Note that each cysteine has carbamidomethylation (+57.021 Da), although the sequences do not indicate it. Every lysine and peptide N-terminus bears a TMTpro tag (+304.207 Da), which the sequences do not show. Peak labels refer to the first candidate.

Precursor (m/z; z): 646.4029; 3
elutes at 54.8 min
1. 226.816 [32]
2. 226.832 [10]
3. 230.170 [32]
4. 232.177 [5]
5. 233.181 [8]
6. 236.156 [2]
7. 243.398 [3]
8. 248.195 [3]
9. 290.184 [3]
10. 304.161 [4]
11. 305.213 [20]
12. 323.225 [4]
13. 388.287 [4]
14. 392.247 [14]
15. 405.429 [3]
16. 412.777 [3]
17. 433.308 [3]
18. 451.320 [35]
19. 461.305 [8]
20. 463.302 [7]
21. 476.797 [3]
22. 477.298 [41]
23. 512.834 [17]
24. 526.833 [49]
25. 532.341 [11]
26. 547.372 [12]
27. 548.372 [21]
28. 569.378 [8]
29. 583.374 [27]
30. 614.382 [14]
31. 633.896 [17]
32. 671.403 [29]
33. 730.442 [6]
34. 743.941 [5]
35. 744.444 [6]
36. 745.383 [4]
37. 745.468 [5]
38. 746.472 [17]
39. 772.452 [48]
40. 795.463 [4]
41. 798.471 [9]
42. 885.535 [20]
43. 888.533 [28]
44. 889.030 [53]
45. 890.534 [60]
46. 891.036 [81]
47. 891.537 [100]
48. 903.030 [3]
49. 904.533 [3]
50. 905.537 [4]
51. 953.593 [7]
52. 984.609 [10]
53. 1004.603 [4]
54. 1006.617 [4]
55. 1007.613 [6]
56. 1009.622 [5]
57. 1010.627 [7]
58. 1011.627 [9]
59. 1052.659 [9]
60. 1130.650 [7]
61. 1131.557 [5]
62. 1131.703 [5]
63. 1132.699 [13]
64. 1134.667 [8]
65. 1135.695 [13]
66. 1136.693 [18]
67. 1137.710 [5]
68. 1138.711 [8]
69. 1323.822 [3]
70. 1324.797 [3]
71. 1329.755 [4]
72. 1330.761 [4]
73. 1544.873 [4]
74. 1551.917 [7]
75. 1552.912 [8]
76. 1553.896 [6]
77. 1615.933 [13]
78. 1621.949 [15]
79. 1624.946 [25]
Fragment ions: y1 at 451.32; y2 at 614.38; y3 at 671.40; y4 at 772.45; y5 at 885.54; y6 at 984.61; b1 at 392.25; b2++ at 412.78; b3 at 953.59; b3++ at 477.30; b4 at 1052.66; b4++ at 526.83; b5++ at 583.37; b6++ at 633.90; b7 at 1323.82; b8++ at 743.94; y1-H2O at 433.31; cleaved tag at 305.21; b8++ 13C at 744.44
Interpretation: SKEVITGYK - 0.99
Mods: only the fixed ones; Calculated mass: 1936.1815 Da; Matched intensity: 31%; Bonds covered: 8 of 8; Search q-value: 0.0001; From protein: Uncharacterized protein (Bd1645, Q6MMI4); Residues the ladder does not order: none

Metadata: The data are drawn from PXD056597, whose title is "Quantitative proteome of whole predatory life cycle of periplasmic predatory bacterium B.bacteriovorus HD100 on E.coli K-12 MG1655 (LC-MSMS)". The material is from Bdellovibrio bacteriovorus HD100. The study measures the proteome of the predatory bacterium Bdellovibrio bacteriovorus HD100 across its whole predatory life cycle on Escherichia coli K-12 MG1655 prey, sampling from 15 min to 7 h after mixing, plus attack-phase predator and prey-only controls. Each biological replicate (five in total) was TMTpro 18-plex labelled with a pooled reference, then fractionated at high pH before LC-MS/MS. Sample details: strain: HD100 and K-12 MG1655; material: cell pellet; genotype: wild type; medium: Ca/HEPES buffer. The protease used was trypsin. For these measurements the instrument was Orbitrap Fusion Lumos.